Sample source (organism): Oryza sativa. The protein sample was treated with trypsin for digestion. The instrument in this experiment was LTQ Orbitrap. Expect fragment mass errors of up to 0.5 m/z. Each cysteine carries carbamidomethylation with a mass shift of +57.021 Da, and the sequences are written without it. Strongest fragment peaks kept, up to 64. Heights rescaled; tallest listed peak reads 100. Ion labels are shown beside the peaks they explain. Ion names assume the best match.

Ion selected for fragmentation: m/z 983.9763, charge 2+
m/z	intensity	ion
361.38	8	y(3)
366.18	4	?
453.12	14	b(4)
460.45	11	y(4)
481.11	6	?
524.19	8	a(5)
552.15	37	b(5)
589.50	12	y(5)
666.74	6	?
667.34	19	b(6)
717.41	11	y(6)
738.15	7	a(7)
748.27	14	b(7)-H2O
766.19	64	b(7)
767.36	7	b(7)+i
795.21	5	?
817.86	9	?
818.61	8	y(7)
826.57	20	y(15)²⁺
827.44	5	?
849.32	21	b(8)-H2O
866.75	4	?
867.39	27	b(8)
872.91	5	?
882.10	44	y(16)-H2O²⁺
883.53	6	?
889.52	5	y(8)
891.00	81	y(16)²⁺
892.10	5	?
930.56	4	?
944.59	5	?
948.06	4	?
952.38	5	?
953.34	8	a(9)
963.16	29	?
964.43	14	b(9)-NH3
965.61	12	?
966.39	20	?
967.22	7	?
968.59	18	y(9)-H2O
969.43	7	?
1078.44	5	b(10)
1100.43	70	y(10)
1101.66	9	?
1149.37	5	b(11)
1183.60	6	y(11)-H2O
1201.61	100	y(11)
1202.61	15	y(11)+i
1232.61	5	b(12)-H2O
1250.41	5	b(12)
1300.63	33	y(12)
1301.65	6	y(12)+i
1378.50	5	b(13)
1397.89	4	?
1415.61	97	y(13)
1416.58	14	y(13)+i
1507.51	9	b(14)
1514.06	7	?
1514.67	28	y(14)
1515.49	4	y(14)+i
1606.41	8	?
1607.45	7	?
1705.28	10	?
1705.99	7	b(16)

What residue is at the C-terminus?
Arginine, R.

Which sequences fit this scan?
- ADEHVDVTNPATQEVVSR: very strong, 99%